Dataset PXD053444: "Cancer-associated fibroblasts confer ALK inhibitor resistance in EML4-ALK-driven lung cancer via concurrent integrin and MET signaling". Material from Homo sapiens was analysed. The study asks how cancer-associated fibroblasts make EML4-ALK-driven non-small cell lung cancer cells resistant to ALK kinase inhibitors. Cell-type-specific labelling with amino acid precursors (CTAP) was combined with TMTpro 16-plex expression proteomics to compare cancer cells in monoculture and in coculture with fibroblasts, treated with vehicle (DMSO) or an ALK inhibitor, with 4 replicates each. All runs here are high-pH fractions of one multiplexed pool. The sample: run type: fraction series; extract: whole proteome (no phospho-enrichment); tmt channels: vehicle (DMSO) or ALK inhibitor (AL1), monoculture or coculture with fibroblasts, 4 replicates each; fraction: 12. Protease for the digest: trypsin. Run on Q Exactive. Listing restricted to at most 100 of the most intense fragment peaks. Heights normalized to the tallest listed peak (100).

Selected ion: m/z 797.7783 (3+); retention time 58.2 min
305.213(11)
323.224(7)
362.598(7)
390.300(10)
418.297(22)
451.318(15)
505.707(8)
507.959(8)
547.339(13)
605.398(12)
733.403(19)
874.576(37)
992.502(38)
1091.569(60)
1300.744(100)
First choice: (+304.21)-IEGEMQVPDVDIRGPK(+304.21), probability 0.99
Mods: a TMTpro tag on the N-terminus and a TMTpro tag on K16; Matched intensity: 92%; Cleavages seen: 8 of 15; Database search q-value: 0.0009
Fragment matches: 451.318 -> y1 | 605.398 -> y3 | 874.576 -> y5 | 1300.744 -> y9 | 418.297 -> b1 | 547.339 -> b2 | 733.403 -> b4 | 992.502 -> b6 | 1091.569 -> b7 | 390.300 -> a1 | 305.213 -> cleaved tag